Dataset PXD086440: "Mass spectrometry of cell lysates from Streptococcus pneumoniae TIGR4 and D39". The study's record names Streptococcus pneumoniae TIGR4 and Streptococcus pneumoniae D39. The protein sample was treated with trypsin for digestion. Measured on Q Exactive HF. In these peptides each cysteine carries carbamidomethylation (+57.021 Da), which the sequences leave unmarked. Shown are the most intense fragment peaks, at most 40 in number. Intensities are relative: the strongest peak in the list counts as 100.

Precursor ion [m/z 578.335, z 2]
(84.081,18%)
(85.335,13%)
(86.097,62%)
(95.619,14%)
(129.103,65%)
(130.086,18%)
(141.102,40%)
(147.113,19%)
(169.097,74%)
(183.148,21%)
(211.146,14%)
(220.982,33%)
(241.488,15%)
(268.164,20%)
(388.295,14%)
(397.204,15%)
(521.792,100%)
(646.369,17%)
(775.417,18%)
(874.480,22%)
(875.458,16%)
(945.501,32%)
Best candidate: IPAVEEEIKK (0.99)
PTMs: none
Elemental formula: C52H90N12O17
Calculated mass: 1154.6547 Da
Explained intensity: 79%
Protein: Phosphate-specific transport system accessory protein PhoU (SPD_1227, A0A0H2ZMB2)
Position in protein: 114-123
Protein's organism: Streptococcus pneumoniae
Neutral mass: 1154.655 Da
Residues whose order the peaks leave open: I8-K9
Peaks accounted for:
(84.081,18%) "K-NH3 immonium"
(85.335,13%) "?"
(86.097,62%) "L/I immonium"
(95.619,14%) "?"
(129.103,65%) "y1-H2O"
(130.086,18%) "y1-NH3"
(141.102,40%) "internal PA-CO"
(147.113,19%) "y1"
(169.097,74%) "internal PA"
(183.148,21%) "a2"
(211.146,14%) "b2"
(220.982,33%) "?"
(241.488,15%) "?"
(268.164,20%) "internal PAV"
(388.295,14%) "y3"
(397.204,15%) "?"
(521.792,100%) "y9^2+"
(646.369,17%) "y5"
(775.417,18%) "y6"
(874.480,22%) "y7"
(875.458,16%) "?"
(945.501,32%) "?"